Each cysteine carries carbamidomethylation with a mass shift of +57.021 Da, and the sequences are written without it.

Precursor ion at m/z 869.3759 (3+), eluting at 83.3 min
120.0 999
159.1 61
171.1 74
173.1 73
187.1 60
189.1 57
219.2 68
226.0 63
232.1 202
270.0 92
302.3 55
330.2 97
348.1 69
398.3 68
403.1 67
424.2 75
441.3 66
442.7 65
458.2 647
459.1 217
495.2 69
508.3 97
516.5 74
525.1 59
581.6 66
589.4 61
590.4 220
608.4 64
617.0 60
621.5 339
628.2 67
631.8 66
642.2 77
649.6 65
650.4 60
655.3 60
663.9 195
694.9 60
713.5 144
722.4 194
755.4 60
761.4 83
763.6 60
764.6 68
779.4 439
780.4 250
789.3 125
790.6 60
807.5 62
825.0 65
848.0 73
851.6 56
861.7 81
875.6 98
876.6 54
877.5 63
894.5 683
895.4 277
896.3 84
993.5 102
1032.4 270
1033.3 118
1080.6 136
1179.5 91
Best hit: (+43.01)-ESQDHNYDFFVTSVDGTYPEGR (60%)
What each peak is: F immonium = 120.0; b1 = 173.1; y2 = 232.1; y4-NH3 = 441.3; y4 = 458.2; y4 isotope = 459.1; b9++ = 590.4; y5 = 621.5; y12-H2O++ = 631.8; b10++ = 663.9; b11++ = 713.5; y6 = 722.4; y7-H2O = 761.4; y7 = 779.4; y7 isotope = 780.4; b13++ = 807.5; b14-H2O++ = 848.0; y8-NH3 = 877.5; y8 = 894.5; y8 isotope = 895.4; y9 or b17++ = 993.5; b8 = 1032.4; b8 isotope = 1033.3; y10 = 1080.6; b9 = 1179.5

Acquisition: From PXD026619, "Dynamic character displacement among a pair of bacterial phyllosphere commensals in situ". Organisms in this study: Rhizobium sp. Leaf68 and Sphingomonas sp. Leaf257. The protease used was trypsin. Instrument: Orbitrap Fusion, HCD. The fragment scans are low resolution (about ±0.5 m/z).